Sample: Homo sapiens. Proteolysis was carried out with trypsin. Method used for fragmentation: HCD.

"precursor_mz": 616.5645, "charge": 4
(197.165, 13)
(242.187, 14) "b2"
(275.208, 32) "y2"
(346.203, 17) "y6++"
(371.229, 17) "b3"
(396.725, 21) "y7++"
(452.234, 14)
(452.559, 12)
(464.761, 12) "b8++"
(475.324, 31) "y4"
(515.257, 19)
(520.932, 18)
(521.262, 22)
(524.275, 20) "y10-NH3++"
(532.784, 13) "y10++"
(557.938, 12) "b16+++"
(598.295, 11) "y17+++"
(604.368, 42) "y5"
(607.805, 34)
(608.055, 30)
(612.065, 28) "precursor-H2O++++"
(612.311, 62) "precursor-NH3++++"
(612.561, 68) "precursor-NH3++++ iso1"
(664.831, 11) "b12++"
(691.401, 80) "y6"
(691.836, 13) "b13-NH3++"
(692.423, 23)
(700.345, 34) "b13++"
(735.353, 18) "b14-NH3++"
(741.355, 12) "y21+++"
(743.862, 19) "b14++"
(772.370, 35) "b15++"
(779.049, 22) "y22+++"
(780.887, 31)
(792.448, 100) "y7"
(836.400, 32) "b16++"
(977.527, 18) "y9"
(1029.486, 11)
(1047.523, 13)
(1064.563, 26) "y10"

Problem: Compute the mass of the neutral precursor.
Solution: It comes to 2462.229 Da, via (m/z − 1.00728) × 4.

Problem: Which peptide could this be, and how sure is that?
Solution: KIEGKDEKNDNGASGQTSESIKK
P(correct): 0.99

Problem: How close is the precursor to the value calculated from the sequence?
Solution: Against the calculated m/z of 616.5635, the error is +1.6 ppm.

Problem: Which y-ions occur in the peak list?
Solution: y2, y4, y5, y6, y7, y9, y10, y17, y21 and y22.

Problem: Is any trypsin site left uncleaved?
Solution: missed=4; after K1, K5, K8 and K22.

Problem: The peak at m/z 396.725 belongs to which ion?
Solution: At m/z 396.725 the ion is y7++, which denotes the last 7 residues (TSESIKK), charge 2+.